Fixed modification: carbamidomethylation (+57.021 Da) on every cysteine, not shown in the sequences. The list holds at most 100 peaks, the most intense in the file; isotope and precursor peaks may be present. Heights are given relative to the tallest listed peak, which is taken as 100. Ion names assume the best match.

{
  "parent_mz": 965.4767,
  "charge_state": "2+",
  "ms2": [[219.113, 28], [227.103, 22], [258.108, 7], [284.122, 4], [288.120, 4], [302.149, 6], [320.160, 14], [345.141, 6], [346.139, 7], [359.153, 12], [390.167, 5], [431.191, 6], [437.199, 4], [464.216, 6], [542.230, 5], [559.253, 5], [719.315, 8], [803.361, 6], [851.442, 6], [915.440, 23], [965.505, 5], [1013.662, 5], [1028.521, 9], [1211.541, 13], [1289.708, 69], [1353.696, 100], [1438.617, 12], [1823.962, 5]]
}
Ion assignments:
915.44 → y8
1028.52 → y9 +I
1353.70 → y12 +PDL
219.11 → b2 +FA
320.16 → b3 +T
851.44 → y8-64
302.15 → b3-18
431.19 → b4-18
559.25 → b5-18
258.11 → int EQ
359.15 → int TEQ
Putative peptide: FATEQPDLILTNGM(ox)AHR
How sure: 90%
Chemical formula: C83H132N24O27S
Theoretical neutral mass: 1928.9414 Da
Mass error: -1.3 ppm
Share of listed intensity explained: 54%
Cleavages seen: 5 of 16
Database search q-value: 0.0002
From protein: Copper-containing nitrite reductase (nirK, A0A060HKX3)
Residues: 204-220
Organism: Nitrososphaera viennensis
Precursor neutral mass: 1928.939 Da
Residues the ladder does not order: F1-A2, E4-Q5, P6-L8, L10-R17

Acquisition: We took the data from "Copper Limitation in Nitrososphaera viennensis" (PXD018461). Organism of origin: Nitrososphaera viennensis EN76. The sample: strain: EN76; material: cells; treatment: copper limitation (TETA chelator); time: 13 days; extract: TRIzol protein extract. enzyme=trypsin. Instrument | Q Exactive Plus. Where isotope peaks gave a fragment's charge, it was converted to its singly charged m/z.